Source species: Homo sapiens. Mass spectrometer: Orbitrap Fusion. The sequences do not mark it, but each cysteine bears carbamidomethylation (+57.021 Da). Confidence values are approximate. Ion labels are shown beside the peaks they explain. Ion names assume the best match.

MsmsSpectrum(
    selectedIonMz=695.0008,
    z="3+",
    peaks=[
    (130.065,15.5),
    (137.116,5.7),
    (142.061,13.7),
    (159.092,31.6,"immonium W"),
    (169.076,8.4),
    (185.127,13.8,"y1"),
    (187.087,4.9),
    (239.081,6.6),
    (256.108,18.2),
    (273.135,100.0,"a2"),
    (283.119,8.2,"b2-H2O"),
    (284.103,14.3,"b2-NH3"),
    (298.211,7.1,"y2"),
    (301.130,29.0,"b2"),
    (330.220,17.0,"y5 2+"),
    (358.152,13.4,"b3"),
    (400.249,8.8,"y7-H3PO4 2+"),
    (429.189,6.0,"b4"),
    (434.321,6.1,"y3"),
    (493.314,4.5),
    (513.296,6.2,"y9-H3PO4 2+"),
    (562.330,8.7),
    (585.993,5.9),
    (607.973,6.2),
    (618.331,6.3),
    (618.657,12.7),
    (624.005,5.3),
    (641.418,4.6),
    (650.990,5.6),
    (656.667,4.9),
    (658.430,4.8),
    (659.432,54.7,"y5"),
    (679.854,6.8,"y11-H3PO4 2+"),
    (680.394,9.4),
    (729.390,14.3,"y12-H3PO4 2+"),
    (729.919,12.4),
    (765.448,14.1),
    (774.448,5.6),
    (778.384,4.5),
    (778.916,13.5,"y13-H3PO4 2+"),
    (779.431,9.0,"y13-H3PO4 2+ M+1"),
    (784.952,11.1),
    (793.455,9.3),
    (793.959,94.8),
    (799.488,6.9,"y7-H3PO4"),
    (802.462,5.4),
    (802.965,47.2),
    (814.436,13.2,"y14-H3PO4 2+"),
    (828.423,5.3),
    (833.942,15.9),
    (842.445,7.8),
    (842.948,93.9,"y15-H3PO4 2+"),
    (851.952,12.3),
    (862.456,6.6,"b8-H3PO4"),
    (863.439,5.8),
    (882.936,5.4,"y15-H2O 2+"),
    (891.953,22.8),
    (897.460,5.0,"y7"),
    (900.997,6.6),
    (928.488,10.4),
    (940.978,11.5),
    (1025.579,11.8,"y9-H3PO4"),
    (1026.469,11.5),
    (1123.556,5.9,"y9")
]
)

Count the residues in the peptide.
The peptide is 17 residues long.

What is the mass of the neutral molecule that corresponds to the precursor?
Taking the proton mass 1.00728 off the m/z and then multiplying by 3 gives 2081.981 Da.

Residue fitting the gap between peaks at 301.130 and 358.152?
With a residue mass of 57.021, glycine (G) matches the gap of 57.022.

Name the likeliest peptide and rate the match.
NWGAVVR(+10.01)S(+79.97)PEGT(+79.97)PQK(+8.01)IR(+10.01)
How sure: 0.99

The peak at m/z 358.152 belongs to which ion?
Ion: b3. m/z: 358.152. Corresponds to the first 3 residues (NWG), charge 1+.

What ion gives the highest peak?
Ion: a2. m/z: 273.135. Corresponds to the first 2 residues (NW), charge 1+, minus CO.

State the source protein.
Zinc finger C3HC-type protein 1 (ZC3HC1, Q86WB0), residues 17 to 33.